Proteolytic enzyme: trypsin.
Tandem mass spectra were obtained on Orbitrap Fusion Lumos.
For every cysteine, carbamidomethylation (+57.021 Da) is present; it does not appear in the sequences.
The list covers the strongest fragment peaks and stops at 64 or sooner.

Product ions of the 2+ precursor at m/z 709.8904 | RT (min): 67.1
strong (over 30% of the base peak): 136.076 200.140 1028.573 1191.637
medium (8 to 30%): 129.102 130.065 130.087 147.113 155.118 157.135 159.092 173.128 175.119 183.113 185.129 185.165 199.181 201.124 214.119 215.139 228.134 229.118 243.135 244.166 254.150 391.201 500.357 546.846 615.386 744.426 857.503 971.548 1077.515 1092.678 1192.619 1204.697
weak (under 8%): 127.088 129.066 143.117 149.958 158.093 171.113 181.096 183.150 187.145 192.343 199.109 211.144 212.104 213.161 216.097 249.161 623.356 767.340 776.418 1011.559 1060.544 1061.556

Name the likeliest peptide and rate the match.
1) NIYGNIEDILVR	0.99

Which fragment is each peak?
  175.119 y1
  500.357 y4
  615.386 y5
  744.426 y6
  857.503 y7
  971.548 y8
  1028.573 y9
  1191.637 y10
  228.134 b2
  391.201 b3
  158.093 y1-NH3
  200.140 a2
  185.165 internal-LV-CO
  201.124 internal-DI-CO
  213.161 internal-LV
  215.139 internal-IE-CO
  229.118 internal-DI
  243.135 internal-IE
  136.076 Y immonium

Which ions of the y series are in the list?
y1, y4, y5, y6, y7, y8, y9 and y10.

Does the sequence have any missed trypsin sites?
No site was missed.